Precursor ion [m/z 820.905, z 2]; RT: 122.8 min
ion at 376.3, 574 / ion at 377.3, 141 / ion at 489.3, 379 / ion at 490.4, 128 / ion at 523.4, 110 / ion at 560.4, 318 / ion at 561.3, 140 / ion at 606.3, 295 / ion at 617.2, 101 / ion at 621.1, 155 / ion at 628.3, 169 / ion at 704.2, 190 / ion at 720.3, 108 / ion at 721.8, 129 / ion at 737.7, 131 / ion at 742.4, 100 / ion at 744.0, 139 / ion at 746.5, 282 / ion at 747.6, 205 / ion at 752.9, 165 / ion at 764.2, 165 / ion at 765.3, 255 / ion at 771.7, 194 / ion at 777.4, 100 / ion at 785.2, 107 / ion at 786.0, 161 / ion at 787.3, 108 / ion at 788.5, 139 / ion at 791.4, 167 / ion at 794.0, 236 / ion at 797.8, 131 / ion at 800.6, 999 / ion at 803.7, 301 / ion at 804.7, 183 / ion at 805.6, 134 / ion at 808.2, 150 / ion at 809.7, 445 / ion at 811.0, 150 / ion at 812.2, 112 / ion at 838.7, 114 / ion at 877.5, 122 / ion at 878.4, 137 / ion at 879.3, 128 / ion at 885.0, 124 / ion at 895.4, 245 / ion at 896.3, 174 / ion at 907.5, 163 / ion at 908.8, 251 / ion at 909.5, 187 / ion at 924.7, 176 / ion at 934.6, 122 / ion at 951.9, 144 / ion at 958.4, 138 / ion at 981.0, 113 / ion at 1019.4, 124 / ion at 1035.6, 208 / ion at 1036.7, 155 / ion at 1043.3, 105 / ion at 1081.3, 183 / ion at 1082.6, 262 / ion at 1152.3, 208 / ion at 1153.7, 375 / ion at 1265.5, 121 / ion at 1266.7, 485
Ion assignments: y1 at 376.3 | y2 at 489.3 | y3 at 560.4 | y4 at 746.5 | y5 at 877.5 | y7 at 1153.7 | b4 at 617.2 | b5 at 764.2 | b6 at 895.4 | b7 at 1081.3 | b8 at 1152.3 | b9 at 1265.5 | b6-NH3 at 878.4 | y1 M+1 at 377.3 | y2 M+1 at 490.4 | y3 M+1 at 561.3 | b6 M+1 at 896.3
Leading candidate: [+42.0106]-C[+57.0215]DK[+42.0106]EFMWALK[+229.1629]
Estimated confidence: very strong, 99%
Modified residues: acetylation on the N-terminus, carbamidomethylation on C1, acetylation on K3 and a TMT 6/10/11-plex tag on K10
Formula: C72[13C]4H114N15[15N]O20S2
Calculated monoisotopic mass: 1639.7941 Da
Cleavages seen: 7 of 9
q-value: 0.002
From protein: Myotrophin (MTPN, P58546)
Protein's organism: Homo sapiens

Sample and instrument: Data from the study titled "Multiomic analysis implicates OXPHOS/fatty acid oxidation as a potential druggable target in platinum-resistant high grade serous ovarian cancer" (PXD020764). Sample from Homo sapiens. Recorded for this sample: material: cells; health: high grade serous ovarian cancer; extract: acetyl-lysine peptide enrichment (acetylome); multiplexed conditions: cell line pairs (platinum-sensitive and resistant), carboplatin 8 h, 24 h or vehicle, plus bridge channel. Digestion of the proteins employed trypsin. Fragmentation was carried out by CID, with Orbitrap Fusion as the instrument. Fragment tolerance: 0.5 m/z.